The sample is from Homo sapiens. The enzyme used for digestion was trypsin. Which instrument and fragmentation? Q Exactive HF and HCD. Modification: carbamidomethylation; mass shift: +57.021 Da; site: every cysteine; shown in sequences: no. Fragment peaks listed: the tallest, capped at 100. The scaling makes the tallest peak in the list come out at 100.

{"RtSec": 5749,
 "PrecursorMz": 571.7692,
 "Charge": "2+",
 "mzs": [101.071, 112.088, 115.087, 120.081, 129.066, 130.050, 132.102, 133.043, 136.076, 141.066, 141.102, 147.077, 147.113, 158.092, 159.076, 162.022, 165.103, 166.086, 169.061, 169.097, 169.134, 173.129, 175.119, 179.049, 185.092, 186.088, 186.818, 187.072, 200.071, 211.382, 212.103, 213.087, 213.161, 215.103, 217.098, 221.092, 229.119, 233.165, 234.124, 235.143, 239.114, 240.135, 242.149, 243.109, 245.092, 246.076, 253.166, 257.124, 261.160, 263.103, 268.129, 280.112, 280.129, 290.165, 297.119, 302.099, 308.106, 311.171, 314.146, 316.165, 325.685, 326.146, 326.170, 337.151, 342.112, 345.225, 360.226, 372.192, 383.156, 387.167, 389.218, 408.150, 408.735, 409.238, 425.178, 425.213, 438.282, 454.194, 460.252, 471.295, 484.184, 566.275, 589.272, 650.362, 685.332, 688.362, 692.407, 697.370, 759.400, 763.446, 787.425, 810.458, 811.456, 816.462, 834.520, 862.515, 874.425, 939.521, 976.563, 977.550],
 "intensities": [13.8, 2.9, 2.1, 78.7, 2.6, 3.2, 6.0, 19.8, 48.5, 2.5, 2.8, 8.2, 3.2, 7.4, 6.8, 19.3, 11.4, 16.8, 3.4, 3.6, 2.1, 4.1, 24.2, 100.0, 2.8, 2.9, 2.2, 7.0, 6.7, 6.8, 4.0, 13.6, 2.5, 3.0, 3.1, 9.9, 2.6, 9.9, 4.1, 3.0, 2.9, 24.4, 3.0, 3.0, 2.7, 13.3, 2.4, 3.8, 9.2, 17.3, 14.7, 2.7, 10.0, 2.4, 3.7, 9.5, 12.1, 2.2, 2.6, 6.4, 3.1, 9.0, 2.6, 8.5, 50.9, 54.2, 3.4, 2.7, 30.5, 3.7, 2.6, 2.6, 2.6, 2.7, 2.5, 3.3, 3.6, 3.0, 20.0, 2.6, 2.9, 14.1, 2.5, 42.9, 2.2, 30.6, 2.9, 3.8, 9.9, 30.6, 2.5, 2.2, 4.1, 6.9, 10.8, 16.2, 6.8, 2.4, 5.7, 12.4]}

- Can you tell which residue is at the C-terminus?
  C, that is, cysteine.

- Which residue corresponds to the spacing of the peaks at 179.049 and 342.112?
  The interval measures 163.063 and matches tyrosine (Y), residue mass 163.063.

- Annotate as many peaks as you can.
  {"101.07": "imm(Q)", "120.08": "imm(F)", "133.04": "imm(C(cam))", "136.08": "imm(Y)", "158.09": "a2", "169.06": "b2-NH3", "179.05": "y1", "186.09": "b2", "297.12": "b3-NH3", "314.15": "b3", "342.11": "y2", "360.23": "internal-FLV", "389.22": "internal-QFL", "425.18": "b4-NH3", "589.27": "b5", "685.33": "b6-NH3"}

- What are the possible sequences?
  ANQQFLVYC (prob. 0.98)

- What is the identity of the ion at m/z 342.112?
  At m/z 342.112: y2, corresponding to the last 2 residues (YC), charge 1+.

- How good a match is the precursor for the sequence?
  Referenced to the computed m/z of 571.7686, the error is +1.1 ppm.